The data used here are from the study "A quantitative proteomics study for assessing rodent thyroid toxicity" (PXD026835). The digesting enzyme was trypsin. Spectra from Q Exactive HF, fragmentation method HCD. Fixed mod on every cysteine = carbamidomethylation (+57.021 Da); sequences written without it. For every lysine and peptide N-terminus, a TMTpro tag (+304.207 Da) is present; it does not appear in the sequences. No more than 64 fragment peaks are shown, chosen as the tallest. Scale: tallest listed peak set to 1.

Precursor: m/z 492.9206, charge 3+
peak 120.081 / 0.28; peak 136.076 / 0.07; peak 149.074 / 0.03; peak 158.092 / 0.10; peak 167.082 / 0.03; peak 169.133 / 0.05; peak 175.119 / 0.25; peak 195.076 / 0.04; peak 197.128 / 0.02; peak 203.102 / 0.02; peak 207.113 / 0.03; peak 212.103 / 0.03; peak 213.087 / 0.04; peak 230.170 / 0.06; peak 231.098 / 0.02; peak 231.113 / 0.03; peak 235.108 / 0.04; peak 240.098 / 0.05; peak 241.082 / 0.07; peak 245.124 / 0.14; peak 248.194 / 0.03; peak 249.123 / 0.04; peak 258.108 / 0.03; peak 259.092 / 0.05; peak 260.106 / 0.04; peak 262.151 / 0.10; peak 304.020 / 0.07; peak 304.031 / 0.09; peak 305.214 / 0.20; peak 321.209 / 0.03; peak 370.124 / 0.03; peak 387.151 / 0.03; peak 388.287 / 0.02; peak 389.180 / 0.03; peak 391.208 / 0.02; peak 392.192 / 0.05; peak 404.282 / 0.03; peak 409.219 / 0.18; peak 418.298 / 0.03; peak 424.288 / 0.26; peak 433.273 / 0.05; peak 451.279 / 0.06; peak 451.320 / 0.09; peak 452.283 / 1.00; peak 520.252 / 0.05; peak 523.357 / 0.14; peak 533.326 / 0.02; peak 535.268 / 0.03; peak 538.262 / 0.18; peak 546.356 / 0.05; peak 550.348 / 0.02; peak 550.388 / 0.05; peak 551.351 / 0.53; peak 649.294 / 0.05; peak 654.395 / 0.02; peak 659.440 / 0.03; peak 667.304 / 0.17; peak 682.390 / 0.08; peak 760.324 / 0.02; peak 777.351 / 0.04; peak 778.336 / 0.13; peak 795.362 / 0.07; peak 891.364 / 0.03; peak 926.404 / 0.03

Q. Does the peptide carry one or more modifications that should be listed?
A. None to report.

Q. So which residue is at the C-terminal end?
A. It is arginine (R).

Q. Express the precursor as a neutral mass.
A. Taking the proton mass 1.00728 off the m/z and then multiplying by 3 gives 1475.740 Da.

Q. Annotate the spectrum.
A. {"b1": 452.28, "b2": 551.35, "imm(F)": 120.08, "a1": 424.29, "y1": 175.12, "intact tag": 305.21, "y3": 409.22, "y4": 538.26, "y5": 667.30, "a2": 523.36, "y2-17": 245.12, "y6-17": 778.34, "y2": 262.15, "y1-17": 158.09, "b3": 682.39, "y6": 795.36, "internal EE-18": 241.08, "y4-18": 520.25, "y5-18": 649.29, "y3-17": 392.19, "internal EE": 259.09, "internal QE-18": 240.10, "y6-18": 777.35, "internal MQ": 260.11, "internal FS": 235.11, "internal QE": 258.11, "y6-18^2": 389.18, "internal FS-28": 207.11, "y7": 926.40, "internal QEE": 387.15, "internal EE-28": 231.10, "y3-18": 391.21, "a3": 654.40}

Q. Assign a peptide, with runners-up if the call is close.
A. FVMQEEFSR [99%]

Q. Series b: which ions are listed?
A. b1, b2 and b3.

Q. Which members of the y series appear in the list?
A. y1, y2, y3, y4, y5, y6 and y7.